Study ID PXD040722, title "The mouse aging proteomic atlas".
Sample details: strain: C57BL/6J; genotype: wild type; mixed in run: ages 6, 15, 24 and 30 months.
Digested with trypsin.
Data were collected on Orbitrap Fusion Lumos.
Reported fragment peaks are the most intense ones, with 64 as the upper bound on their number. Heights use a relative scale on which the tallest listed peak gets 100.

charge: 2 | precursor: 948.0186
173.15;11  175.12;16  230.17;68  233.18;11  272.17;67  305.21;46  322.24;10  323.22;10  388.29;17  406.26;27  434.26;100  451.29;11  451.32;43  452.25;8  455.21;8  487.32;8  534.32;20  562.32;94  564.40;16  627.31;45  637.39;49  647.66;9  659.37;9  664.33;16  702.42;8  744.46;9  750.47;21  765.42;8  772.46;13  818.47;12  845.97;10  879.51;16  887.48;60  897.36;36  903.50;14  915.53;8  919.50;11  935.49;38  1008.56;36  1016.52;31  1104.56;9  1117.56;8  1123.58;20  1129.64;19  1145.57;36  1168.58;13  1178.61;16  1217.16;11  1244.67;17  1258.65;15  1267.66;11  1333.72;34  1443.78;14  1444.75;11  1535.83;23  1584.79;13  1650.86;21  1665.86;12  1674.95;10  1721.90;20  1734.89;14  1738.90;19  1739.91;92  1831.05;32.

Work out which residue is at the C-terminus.
Alanine (A).

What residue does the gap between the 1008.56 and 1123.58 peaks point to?
The gap amounts to 115.02; the matching residue is aspartate (D) at residue mass 115.03.

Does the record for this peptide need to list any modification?
Yes. To be listed: a TMTpro tag on the N-terminus and a TMTpro tag on K9.

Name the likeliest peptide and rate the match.
(+304.21)-EQPLDEELK(+304.21)DA
Probability correct: 99%

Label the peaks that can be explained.
305.21: intact tag | 406.26: a1 | 434.26: b1 | 455.21: int. PLDE | 534.32: a2 | 562.32: b2 | 637.39: y3 | 659.37: b3 | 744.46: a4 | 750.47: y4 | 772.46: b4 | 845.97: b9^2 | 879.51: y5 | 887.48: b5 | 903.50: b10^2 | 1008.56: y6 | 1016.52: b6 | 1123.58: y7 | 1145.57: b7 | 1258.65: b8 | 1333.72: y9 | 1443.78: y10-18 | 1444.75: y10-17

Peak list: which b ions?
b1, b2, b3, b4, b5, b6, b7, b8, b9 and b10.